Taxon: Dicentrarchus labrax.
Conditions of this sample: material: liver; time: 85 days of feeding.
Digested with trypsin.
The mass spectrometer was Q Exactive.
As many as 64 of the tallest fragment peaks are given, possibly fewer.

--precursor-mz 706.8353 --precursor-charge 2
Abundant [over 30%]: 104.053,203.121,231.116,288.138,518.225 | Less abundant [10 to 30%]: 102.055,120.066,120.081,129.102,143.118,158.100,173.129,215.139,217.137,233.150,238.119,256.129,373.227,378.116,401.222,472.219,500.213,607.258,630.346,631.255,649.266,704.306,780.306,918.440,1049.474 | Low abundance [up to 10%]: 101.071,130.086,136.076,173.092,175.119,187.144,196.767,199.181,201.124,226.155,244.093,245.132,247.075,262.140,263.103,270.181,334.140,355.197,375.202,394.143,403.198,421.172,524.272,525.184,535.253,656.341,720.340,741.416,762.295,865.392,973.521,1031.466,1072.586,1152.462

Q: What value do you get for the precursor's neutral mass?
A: Taking the proton mass 1.00728 off the m/z and then multiplying by 2 gives 1411.656 Da.

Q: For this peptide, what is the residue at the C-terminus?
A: T, threonine.

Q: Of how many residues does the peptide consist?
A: The peptide is 13 residues long.

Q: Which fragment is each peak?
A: 102.055 is y1-H2O, 104.053 is immonium M, 120.066 is y1, 120.081 is immonium F, 203.121 is a2, 215.139 is y2-H2O, 217.137 is ML-CO internal, 231.116 is b2, 233.150 is y2, 238.119 is PSA-H2O internal, 245.132 is ML internal, 247.075 is DM internal, 256.129 is PSA internal, 263.103 is FD internal, 270.181 is VGL internal, 288.138 is b3, 334.140 is AFD internal, 355.197 is GLPS internal, 373.227 is a4, 378.116 is DMM internal, 394.143 is FDM internal, 401.222 is b4, 403.198 is PSAF internal, 421.172 is SAFD internal, 518.225 is PSAFD internal, 525.184 is FDMM internal, 649.266 is PSAFDM internal, 656.341 is b7, 918.440 is b9, 1031.466 is b10-H2O, 1049.474 is b10

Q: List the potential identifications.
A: MVGLPSAFDMMLT
Est. probability: 99%
Other possibilities: none

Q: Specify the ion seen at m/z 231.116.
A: At m/z 231.116: b2, corresponding to the first 2 residues (MV), charge 1+.

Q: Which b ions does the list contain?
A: b2, b3, b4, b7, b9 and b10.